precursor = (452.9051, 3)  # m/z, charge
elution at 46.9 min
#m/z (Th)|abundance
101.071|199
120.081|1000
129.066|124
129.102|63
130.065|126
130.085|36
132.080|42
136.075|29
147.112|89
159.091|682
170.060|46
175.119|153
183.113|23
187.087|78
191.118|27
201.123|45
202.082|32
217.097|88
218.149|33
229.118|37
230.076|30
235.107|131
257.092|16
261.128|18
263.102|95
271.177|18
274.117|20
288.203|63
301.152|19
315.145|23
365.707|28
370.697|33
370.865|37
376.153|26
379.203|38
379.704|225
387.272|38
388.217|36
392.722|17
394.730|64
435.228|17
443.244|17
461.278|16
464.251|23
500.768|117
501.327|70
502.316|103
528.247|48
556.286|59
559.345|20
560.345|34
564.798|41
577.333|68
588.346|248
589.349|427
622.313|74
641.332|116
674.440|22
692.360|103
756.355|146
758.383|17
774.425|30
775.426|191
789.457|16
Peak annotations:
* 175.119 = y1 +R
* 288.203 = y2 +L
* 501.327 = y4 +GR
* 394.730 = y6++ +WT
* 500.768 = y8++ +PD
* 564.798 = y9++ +Q
* 622.313 = y10++ +D
* 229.118 = b2 +LD
* 271.177 = y2-NH3
* 556.286 = y9-NH3++
* 201.123 = a2
* 101.071 = immonium Q
* 159.091 = immonium W
Proposed sequence: LDQPDWTGRLR
Confidence: very strong, 99%
Alternative assignments: nothing close
Mods: none
Formula: C59H93N19O18
Error: -0.8 ppm
Share of listed intensity explained: 27%
Backbone bonds with an ion: 7 of 10
Measured neutral mass: 1355.693 Da
Probable co-eluting peptide: GAWSNVLR (2+), giving b2 129.066, b3 315.145, y3 387.272, y5 588.346, y6 774.425

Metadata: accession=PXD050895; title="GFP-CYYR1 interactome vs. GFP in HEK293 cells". Source species: Homo sapiens. Experimental condition: strain: HEK293; material: cell lysate; extract: GFP-Trap affinity pull-down. Proteins were digested with trypsin. Note that the data were acquired on Q Exactive HF-X with HCD fragmentation.